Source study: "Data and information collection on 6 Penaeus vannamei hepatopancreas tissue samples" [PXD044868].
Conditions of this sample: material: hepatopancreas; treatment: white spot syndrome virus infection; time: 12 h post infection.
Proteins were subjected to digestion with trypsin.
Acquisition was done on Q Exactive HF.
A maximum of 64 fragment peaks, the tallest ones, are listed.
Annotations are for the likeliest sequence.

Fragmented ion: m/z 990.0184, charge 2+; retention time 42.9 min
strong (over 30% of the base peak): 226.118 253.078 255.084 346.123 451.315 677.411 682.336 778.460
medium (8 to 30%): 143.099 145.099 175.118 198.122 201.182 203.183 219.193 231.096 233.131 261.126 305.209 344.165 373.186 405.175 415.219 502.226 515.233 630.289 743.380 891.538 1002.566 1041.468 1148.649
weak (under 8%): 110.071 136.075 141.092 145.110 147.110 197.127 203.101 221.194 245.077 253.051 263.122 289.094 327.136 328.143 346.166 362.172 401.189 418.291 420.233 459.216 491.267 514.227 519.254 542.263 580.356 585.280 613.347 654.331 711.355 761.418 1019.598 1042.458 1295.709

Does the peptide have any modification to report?
Yes, it carries an iTRAQ 8-plex tag on K14.

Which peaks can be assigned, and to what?
677.411	y3
346.123	b3
778.460	y4
451.315	y1
373.186	int(PQF)
231.096	b2
891.538	y5
502.226	int(PQFE)
630.289	int(PQFEQ)
305.209	intact tag
405.175	int(QFE)
1002.566	y6-NH3
1148.649	y7
203.101	a2
1019.598	y6
1295.709	y8
580.356	y2

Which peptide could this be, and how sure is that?
TEDLPQFEQLTPEK[+304.2054], very high, 99%

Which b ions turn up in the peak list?
b2 and b3.

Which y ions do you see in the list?
y1, y2, y3, y4, y5, y6, y7 and y8.

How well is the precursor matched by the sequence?
Calculated m/z 990.0174 implies an error of +1.0 ppm.